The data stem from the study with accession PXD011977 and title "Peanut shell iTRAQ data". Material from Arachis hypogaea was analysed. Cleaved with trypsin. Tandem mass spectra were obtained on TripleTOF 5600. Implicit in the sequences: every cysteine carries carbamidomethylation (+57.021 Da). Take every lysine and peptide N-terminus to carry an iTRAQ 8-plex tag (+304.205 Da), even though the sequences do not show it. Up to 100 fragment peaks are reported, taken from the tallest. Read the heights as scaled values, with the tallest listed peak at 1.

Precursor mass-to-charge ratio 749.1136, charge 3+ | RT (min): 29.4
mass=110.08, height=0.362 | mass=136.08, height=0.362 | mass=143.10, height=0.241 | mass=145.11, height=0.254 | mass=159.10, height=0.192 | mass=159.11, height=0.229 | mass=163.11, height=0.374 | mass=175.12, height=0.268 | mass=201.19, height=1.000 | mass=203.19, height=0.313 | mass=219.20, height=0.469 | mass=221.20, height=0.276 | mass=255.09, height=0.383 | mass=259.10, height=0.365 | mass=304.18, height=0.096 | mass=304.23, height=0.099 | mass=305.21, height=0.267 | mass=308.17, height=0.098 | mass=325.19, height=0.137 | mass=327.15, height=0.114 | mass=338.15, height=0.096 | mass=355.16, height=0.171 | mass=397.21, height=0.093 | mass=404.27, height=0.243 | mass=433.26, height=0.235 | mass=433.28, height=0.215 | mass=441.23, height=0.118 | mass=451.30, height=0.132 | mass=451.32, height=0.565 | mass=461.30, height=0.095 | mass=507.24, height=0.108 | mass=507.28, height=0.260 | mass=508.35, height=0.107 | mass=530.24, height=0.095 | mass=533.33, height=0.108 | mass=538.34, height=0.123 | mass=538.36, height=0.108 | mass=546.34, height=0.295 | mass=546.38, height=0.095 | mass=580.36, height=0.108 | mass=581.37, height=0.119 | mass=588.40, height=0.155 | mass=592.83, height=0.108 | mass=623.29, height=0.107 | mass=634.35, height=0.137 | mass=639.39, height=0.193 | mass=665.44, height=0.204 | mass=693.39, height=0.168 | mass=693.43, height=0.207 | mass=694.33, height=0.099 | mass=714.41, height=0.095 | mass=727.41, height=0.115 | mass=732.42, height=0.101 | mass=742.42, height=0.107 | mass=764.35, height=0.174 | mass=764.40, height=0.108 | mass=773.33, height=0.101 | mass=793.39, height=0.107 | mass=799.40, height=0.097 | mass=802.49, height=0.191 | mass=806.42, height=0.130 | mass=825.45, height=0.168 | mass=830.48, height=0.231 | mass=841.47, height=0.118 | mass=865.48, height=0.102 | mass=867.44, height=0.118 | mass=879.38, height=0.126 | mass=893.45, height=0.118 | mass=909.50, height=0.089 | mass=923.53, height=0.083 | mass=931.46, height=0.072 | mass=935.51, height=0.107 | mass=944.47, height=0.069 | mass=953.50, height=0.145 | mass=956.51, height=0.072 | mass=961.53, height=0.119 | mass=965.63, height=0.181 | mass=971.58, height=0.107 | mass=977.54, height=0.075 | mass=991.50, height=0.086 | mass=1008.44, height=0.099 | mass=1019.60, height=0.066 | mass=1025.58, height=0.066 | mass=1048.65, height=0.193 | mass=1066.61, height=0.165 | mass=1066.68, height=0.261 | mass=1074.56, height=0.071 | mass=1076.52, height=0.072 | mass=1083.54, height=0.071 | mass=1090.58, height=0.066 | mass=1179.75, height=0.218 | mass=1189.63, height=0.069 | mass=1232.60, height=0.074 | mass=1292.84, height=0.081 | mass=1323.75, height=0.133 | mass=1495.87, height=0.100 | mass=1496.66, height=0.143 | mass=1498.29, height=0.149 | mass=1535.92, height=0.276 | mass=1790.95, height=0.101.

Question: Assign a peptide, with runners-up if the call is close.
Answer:
1) KVETLLQDATSK	confident

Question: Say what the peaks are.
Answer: 305.21 [intact tag], 451.32 [y1], 581.37 [b5-H2O++], 639.39 [y3], 825.45 [y5], 935.51 [y6-H2O], 965.63 [b3], 1048.65 [b4-H2O], 1066.61 [y7], 1066.68 [b4], 1179.75 [b5], 1292.84 [b6], 1535.92 [b8]

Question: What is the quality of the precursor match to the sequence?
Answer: Error in ppm: -11.9 (calculated m/z 749.1225).

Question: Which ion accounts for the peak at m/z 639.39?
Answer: m/z 639.39, ion y3, the last 3 residues (TSK), charge 1+.